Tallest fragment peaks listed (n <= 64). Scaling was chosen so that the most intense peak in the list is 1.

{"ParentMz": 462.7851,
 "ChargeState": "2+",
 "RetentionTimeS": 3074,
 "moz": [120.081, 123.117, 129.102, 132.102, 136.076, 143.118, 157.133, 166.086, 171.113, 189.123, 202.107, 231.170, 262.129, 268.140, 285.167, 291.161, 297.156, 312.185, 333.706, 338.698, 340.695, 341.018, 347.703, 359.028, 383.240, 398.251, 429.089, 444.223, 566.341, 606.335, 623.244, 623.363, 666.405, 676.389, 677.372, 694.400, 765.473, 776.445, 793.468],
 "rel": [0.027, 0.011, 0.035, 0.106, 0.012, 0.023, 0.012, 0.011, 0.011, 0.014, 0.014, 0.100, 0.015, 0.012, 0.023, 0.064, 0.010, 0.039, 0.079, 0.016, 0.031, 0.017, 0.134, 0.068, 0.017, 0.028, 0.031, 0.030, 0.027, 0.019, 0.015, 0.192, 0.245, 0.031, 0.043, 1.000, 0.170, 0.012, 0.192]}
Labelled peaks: 132.102: y1+ +L | 231.170: y2+ +V | 285.167: b2+ +QR | 398.251: b3+ +I | 566.341: b5+ +PA | 623.363: b6+ +G | 312.185: b6++ | 694.400: b7+ +A | 347.703: b7++ | 793.468: b8+ +V | 268.140: b2-NH3+ | 606.335: b6-NH3+ | 676.389: b7-H2O+ | 677.372: b7-NH3+ | 338.698: b7-H2O++ | 776.445: b8-NH3+ | 666.405: a7+ | 765.473: a8+ | 143.118: int AV-CO | 171.113: int AV | 297.156: int PAGA
Sequence: QRIPAGAVL
Confidence: 99%
Close rivals: none in contention
Mods: none
Precursor error: +0.4 ppm
Cleavages seen: 6 of 8
From protein: Thromboxane-A synthase (TBXAS1, P24557)
Position in protein: 423-431
Precursor neutral mass: 923.556 Da
Stretches of unproven order: Q1-R2, P4-A5

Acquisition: Species of origin: Homo sapiens. Sample conditions: extract: HLA-I bound peptides (immunoprecipitation). Peptides analyzed as is, no protease digest. Acquisition: HCD on Orbitrap Fusion Lumos.